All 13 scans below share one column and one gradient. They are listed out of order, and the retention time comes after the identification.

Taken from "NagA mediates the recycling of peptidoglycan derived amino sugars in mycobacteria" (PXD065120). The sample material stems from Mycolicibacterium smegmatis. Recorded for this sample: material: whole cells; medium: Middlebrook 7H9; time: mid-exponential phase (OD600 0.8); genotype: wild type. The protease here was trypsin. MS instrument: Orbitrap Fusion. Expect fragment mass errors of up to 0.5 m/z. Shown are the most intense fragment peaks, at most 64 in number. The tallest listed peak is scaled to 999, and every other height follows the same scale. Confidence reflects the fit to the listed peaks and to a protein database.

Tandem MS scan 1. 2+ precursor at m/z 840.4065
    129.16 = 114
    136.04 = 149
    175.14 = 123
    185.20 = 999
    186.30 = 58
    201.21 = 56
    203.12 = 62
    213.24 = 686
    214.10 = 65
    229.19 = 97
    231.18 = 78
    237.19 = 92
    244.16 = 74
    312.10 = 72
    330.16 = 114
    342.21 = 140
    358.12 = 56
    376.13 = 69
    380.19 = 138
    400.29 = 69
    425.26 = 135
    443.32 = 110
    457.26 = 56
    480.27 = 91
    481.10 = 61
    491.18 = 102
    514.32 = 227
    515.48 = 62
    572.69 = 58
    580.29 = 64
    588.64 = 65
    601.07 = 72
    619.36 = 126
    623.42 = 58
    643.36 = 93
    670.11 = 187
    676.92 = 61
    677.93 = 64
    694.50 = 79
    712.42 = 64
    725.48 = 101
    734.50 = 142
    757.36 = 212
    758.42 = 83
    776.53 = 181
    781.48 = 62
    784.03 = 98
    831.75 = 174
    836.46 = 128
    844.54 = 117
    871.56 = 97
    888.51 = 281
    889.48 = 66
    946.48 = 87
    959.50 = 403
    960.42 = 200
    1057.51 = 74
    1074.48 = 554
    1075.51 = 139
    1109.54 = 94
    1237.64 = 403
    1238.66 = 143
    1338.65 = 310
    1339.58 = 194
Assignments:
- y1-H2O, 129.16
- imm(Y), 136.04
- a2, 185.20
- b2, 213.24
- b3, 342.21
- y3, 400.29
- b4-H2O, 425.26
- b4, 443.32
- y4, 457.26
- y9++, 480.27
- y5, 514.32
- y5 isotope, 515.48
- y11++, 619.36
- y6, 643.36
- y12++, 670.11
- y13-H2O++, 725.48
- y13++, 734.50
- y7, 757.36
- y7 isotope, 758.42
- y14++, 784.03
- p-H2O++, 831.75
- y8, 888.51
- y8 isotope, 889.48
- y9, 959.50
- y9 isotope, 960.42
- y10-NH3, 1057.51
- y10, 1074.48
- y10 isotope, 1075.51
- y11, 1237.64
- y11 isotope, 1238.66
- y12, 1338.65
- y12 isotope, 1339.58
Match: IVETYDAMNEGGPRK, very strong, 99%
Recorded at 30.2 min

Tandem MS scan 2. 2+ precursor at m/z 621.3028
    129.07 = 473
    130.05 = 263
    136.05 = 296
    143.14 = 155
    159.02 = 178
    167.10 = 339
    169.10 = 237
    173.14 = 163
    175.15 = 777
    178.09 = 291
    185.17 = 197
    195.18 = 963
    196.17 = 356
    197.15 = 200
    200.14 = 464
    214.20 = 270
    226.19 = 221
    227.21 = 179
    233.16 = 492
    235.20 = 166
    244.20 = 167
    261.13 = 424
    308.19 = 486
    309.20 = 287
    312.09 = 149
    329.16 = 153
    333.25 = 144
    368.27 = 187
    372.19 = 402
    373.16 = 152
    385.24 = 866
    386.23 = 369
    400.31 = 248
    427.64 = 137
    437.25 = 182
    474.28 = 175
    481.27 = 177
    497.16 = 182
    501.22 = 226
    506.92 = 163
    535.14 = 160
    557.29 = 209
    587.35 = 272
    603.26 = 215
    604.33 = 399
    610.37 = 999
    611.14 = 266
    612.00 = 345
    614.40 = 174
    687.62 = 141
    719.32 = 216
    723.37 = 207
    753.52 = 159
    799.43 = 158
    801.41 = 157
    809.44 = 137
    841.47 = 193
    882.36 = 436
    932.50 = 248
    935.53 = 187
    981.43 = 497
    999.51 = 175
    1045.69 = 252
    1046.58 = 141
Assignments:
- imm(Y), 136.05
- y1, 175.15
- a2, 233.16
- b2, 261.13
- y3, 373.16
- y5, 604.33
- p-H2O++, 612.00
- y6, 719.32
- y7, 882.36
- y8, 981.43
Match: LFVYDC(cam)APTR, very strong, 99%
Recorded at 51.4 min

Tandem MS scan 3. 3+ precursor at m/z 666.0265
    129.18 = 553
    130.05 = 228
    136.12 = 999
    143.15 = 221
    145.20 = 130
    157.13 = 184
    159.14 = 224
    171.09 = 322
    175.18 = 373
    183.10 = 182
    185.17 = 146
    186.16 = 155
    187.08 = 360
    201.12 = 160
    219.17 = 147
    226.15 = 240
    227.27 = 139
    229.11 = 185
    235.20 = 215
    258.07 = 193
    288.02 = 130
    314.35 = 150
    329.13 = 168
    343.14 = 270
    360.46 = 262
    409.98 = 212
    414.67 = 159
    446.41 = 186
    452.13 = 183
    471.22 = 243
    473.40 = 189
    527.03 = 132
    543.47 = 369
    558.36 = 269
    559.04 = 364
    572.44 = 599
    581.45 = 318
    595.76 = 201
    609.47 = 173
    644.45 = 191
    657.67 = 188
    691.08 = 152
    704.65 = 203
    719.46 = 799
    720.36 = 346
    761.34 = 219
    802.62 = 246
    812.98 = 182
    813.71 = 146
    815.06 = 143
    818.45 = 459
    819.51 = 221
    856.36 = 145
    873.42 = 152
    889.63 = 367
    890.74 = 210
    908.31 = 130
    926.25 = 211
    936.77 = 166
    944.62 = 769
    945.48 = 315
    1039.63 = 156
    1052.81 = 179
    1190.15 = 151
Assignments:
- imm(Y), 136.12
- y1-H2O, 157.13
- y1, 175.18
- b2, 226.15
- y2-NH3, 229.11
- y3, 343.14
- y6++, 360.46
- y7++, 409.98
- y4, 471.22
- y9++, 527.03
- y5, 572.44
- y13++, 691.08
- y6, 719.46
- y6 isotope, 720.36
- b7, 802.62
- y7, 818.45
- y7 isotope, 819.51
- b8, 873.42
- y8, 889.63
- y8 isotope, 890.74
- b9, 944.62
- b9 isotope, 945.48
- y9, 1052.81
Match: KPQVYADAAYAVFTKPAR, very strong, 99%
Recorded at 49.5 min

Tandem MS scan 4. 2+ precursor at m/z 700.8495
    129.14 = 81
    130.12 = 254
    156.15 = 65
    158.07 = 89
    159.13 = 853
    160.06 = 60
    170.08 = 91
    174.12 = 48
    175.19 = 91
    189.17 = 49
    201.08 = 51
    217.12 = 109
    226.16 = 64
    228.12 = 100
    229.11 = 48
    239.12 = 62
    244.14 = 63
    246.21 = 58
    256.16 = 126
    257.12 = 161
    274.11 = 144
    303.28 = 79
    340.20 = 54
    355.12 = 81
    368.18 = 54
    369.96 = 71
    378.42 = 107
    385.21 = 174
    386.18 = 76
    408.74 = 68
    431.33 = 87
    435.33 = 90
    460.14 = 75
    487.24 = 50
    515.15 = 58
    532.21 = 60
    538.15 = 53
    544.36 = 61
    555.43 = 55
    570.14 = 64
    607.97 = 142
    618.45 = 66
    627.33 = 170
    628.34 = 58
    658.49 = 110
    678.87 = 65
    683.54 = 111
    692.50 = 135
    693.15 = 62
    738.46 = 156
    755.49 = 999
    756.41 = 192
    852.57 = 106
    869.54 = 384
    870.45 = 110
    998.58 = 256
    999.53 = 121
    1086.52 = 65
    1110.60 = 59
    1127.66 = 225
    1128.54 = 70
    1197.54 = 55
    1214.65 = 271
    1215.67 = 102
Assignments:
- y1-H2O, 129.14
- y1-NH3, 130.12
- a2, 246.21
- b2-H2O, 256.16
- b2-NH3, 257.12
- b2, 274.11
- y2, 303.28
- y6++, 378.42
- b3-H2O, 385.21
- y3, 431.33
- y7++, 435.33
- b4, 532.21
- y4, 544.36
- y10++, 607.97
- y5, 658.49
- y6-NH3, 738.46
- y6, 755.49
- y6 isotope, 756.41
- y7-NH3, 852.57
- y7, 869.54
- y7 isotope, 870.45
- y8, 998.58
- y8 isotope, 999.53
- y9-NH3, 1110.60
- y9, 1127.66
- y9 isotope, 1128.54
- y10-NH3, 1197.54
- y10, 1214.65
- y10 isotope, 1215.67
Match: WSEENPNLQRK, very strong, 99%
Recorded at 25.1 min

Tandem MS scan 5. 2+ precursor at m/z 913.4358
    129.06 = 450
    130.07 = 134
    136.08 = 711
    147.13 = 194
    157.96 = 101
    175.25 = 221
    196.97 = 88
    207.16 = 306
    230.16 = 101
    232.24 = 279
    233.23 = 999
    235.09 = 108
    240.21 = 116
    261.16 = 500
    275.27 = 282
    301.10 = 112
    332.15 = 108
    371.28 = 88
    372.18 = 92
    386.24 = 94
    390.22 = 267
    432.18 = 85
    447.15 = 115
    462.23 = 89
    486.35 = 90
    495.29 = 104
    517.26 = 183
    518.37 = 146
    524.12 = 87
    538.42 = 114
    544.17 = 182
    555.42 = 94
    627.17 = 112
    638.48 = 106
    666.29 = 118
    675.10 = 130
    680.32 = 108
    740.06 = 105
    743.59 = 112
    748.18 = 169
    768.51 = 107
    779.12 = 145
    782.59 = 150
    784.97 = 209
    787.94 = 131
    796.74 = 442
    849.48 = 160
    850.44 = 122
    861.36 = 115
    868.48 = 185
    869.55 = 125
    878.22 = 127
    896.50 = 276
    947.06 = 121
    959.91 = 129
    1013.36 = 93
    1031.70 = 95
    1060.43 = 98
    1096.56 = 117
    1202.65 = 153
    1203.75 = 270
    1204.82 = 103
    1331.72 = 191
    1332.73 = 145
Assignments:
- y1-H2O, 129.06
- imm(Y), 136.08
- y1, 147.13
- a2, 207.16
- b2, 235.09
- y2, 275.27
- b3, 332.15
- y3-H2O, 386.24
- b4, 495.29
- y4, 517.26
- y5, 680.32
- y12++, 748.18
- y13++, 796.74
- y7, 868.48
- y7 isotope, 869.55
- y14++, 878.22
- y8, 1031.70
- y10, 1202.65
- y11, 1331.72
- y11 isotope, 1332.73
Match: AYPYEGNYSTYLEKK, very strong, 99%
Recorded at 49.5 min

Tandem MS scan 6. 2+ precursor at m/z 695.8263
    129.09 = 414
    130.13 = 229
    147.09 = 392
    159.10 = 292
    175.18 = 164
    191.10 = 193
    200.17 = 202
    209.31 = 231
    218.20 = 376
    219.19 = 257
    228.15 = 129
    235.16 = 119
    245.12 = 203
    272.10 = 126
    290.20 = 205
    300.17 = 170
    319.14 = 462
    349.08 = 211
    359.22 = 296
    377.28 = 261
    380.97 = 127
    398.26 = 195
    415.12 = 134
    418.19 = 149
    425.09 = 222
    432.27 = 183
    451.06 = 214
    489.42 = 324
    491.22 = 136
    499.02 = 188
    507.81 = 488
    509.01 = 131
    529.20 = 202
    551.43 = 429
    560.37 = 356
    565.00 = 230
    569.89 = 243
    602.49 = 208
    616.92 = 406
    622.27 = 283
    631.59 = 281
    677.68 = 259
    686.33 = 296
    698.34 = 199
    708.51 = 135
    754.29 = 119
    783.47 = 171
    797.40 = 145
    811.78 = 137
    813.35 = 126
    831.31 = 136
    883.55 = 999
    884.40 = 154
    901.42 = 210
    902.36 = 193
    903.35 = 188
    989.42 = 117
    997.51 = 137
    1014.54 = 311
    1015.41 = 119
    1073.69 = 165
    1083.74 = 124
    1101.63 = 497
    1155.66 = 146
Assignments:
- y1-H2O, 129.09
- y1, 147.09
- b2, 159.10
- y2-H2O, 200.17
- y2, 218.20
- b3-H2O, 272.10
- b3, 290.20
- y3, 319.14
- a4 or y7++, 349.08
- b4-H2O, 359.22
- b4, 377.28
- y4, 418.19
- y5, 489.42
- y10++, 507.81
- y11++, 551.43
- y6, 560.37
- b6, 565.00
- y12++, 616.92
- b8-H2O, 813.35
- b8, 831.31
- y9, 883.55
- y10-NH3, 997.51
- y10, 1014.54
- y10 isotope, 1015.41
- y11, 1101.63
- b12-H2O, 1155.66
Match: TGMSMGEHAAVTAK, very strong, 99%
Recorded at 25.0 min

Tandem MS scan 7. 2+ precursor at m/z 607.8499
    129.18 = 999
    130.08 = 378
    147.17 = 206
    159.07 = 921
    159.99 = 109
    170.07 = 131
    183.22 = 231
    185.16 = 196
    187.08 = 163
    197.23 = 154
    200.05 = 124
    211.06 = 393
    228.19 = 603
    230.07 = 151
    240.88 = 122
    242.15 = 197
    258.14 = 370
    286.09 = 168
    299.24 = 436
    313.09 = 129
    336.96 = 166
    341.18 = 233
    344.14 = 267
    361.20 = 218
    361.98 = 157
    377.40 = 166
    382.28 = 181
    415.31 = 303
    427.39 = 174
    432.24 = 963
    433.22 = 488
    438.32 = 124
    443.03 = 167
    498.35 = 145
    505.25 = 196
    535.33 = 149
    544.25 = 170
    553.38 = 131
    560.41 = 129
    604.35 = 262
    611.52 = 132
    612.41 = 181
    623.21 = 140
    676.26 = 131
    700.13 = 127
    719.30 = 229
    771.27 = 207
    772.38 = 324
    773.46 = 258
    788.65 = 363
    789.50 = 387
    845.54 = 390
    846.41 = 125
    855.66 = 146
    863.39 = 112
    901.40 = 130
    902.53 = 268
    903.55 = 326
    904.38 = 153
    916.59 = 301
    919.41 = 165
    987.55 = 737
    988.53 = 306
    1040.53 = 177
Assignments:
- y1-H2O, 129.18
- y1, 147.17
- b2-NH3, 211.06
- b2, 228.19
- b3, 299.24
- y3, 377.40
- b5, 427.39
- b6, 498.35
- y5, 505.25
- y6, 604.35
- b7, 611.52
- y8, 788.65
- y9, 845.54
- y9 isotope, 846.41
- y10, 916.59
- y11, 987.55
- y11 isotope, 988.53
Match: VQAAGAIVGAVMK, very strong, 99%
Recorded at 57.6 min

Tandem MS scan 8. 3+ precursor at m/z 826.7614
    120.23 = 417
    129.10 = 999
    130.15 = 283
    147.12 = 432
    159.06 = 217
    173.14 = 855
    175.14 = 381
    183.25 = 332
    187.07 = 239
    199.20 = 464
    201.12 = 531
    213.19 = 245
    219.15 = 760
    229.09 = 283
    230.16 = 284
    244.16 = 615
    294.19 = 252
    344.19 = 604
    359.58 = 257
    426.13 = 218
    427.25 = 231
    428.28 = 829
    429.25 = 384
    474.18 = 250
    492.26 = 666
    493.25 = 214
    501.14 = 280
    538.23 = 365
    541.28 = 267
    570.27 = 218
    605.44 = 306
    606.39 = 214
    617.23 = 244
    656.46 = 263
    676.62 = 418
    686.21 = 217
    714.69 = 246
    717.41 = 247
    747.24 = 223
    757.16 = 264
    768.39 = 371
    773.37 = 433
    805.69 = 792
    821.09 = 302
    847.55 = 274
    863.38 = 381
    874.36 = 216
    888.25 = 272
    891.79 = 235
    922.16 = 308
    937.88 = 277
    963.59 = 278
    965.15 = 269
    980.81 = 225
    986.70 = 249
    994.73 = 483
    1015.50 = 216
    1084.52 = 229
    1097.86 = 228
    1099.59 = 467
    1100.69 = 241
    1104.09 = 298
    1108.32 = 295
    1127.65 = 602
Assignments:
- imm(F), 120.23
- y1-H2O, 129.10
- y1, 147.12
- imm(W), 159.06
- a2, 173.14
- b2, 201.12
- y2, 294.19
- y4-H2O, 474.18
- y4, 492.26
- y4 isotope, 493.25
- b5-NH3, 570.27
- y5, 605.44
- y12++, 676.62
- b12++, 686.21
- b13++, 714.69
- b6, 773.37
- p-H2O+++, 821.09
- b16++, 888.25
- y8-NH3, 963.59
- y18-H2O++, 1015.50
- b10, 1127.65
Match: TVTERWPSGIKDGAEFVIPTM(ox)K, very strong, 99%
Recorded at 64.3 min

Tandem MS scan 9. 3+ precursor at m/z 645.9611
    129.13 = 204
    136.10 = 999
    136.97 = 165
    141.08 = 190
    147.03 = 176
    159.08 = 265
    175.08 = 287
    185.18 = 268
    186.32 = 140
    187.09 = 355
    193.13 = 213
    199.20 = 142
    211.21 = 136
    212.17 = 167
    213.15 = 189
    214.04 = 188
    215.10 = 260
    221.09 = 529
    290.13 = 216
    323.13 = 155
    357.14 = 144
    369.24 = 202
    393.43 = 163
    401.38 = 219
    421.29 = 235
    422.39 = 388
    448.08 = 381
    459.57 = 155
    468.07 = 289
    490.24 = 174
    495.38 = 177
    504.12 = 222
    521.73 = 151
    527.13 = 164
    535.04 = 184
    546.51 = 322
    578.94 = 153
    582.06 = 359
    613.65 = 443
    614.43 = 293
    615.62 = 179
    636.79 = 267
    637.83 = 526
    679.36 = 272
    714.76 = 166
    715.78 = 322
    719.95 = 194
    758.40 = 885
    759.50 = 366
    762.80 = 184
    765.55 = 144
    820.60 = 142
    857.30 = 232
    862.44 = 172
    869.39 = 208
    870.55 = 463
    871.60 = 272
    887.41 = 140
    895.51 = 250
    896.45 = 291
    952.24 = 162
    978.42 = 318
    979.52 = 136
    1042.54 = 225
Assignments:
- imm(Y), 136.10
- y1, 175.08
- a2, 193.13
- b2, 221.09
- b9++, 448.08
- b5-H2O, 490.24
- y5, 546.51
- y11++, 613.65
- y12++, 679.36
- y13++, 714.76
- y7, 758.40
- y7 isotope, 759.50
- y14++, 765.55
- y8, 895.51
- y9, 1042.54
Match: YGEGTAMAIM(ox)HPDNSVAR, very strong, 98%
Recorded at 35.7 min

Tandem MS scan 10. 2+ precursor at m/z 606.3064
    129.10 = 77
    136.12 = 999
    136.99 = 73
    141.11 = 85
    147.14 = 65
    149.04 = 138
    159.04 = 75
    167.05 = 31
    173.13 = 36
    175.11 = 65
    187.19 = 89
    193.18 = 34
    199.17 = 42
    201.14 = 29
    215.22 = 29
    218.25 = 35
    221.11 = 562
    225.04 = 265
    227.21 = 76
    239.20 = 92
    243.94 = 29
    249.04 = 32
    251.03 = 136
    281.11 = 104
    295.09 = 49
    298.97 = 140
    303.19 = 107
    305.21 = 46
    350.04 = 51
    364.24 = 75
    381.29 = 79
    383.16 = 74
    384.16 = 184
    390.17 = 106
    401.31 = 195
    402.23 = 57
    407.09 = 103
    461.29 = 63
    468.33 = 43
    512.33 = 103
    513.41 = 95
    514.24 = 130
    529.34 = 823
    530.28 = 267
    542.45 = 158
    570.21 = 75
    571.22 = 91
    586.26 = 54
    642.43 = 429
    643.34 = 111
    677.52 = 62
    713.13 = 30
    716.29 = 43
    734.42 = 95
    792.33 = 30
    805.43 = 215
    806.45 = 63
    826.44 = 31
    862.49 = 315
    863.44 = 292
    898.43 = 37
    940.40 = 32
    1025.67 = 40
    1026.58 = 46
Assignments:
- y1-H2O, 129.10
- imm(Y), 136.12
- y1, 147.14
- a2, 159.04
- b2, 187.19
- y2, 303.19
- b3, 350.04
- b4-NH3, 390.17
- b4, 407.09
- y4-NH3, 512.33
- y4, 529.34
- y4 isotope, 530.28
- b5, 570.21
- y5, 642.43
- y5 isotope, 643.34
- y6, 805.43
- y6 isotope, 806.45
- y7, 862.49
- y8, 1025.67
Match: ADYGYIPERK, very strong, 99%
Recorded at 28.7 min

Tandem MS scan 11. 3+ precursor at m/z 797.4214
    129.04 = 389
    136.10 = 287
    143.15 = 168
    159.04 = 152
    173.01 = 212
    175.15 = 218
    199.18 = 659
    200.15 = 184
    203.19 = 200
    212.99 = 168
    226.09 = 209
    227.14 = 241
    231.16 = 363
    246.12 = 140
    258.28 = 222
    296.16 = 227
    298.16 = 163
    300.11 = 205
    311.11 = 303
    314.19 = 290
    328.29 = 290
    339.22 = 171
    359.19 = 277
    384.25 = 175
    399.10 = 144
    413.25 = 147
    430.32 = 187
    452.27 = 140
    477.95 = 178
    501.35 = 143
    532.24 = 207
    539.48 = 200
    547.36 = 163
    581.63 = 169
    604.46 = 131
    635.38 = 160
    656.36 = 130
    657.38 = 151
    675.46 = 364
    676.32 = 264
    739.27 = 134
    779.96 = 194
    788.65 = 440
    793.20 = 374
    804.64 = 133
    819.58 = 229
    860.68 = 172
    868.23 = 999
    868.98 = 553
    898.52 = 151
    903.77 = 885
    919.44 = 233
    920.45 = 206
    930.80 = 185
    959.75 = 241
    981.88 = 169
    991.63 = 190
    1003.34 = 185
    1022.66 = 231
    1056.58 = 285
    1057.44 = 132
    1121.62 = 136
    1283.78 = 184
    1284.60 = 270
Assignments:
- y1, 175.15
- a2, 199.18
- b2, 227.14
- y2, 246.12
- b3, 328.29
- y5, 604.46
- b6, 656.36
- y6-H2O, 657.38
- y6, 675.46
- y7, 788.65
- b15-H2O++, 793.20
- y15++, 819.58
- y16++, 868.23
- y17++, 903.77
- y8, 919.44
- y9, 1056.58
- y9 isotope, 1057.44
- y11, 1283.78
Match: LITEQAPGAILNLHMIADNEAR, very strong, 99%
Recorded at 84.7 min

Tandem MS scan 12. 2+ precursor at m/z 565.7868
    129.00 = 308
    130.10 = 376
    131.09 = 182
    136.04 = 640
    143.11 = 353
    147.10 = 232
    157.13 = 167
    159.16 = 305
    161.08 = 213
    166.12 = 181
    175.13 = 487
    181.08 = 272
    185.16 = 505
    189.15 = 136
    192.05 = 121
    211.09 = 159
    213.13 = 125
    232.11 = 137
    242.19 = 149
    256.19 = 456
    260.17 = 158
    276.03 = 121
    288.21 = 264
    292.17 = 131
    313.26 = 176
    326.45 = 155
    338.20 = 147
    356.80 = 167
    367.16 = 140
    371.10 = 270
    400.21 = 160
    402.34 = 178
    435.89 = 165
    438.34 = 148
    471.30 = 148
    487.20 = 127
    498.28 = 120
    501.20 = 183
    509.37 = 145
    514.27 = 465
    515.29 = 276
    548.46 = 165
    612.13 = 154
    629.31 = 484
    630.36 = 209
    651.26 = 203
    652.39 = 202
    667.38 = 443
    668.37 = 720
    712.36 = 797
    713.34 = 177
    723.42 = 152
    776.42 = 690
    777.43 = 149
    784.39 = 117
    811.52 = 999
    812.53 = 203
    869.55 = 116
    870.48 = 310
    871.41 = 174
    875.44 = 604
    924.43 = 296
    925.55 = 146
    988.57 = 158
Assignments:
- imm(Y), 136.04
- b2, 143.11
- y1-H2O, 157.13
- y1, 175.13
- b3, 256.19
- y2, 338.20
- y6++, 438.34
- y3, 501.20
- y4, 629.31
- y5, 776.42
- y5 isotope, 777.43
- y6, 875.44
- y7, 988.57
Match: AAIVM(ox)QYYR, very strong, 99%
Recorded at 36.2 min

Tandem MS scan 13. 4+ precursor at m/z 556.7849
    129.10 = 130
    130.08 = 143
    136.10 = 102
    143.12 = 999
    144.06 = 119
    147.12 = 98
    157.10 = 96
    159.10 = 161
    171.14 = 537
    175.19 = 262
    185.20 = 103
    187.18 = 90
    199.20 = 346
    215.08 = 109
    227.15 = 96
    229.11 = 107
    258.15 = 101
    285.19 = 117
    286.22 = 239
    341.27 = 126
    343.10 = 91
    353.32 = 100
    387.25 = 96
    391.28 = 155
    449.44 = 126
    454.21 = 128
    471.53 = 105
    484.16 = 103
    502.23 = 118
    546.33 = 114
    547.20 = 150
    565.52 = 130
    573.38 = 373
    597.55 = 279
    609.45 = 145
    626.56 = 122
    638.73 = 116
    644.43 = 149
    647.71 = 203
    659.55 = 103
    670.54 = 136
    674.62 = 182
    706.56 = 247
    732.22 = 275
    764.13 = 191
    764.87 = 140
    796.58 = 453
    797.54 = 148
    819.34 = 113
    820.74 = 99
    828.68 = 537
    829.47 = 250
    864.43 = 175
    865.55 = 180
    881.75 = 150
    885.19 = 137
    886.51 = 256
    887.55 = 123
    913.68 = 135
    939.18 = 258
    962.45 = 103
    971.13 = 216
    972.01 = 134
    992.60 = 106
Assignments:
- a2, 143.12
- y1-H2O, 157.10
- b2, 171.14
- y1, 175.19
- y3, 387.25
- y5, 573.38
- y10++, 597.55
- y6, 644.43
- y12++, 706.56
- y13++, 764.13
- y14++, 828.68
- y15++, 885.19
- y16++, 913.68
- y17++, 971.13
Match: IGLDGIEDAFHKM(ox)HAGEVLR, very strong, 99%
Recorded at 62.1 min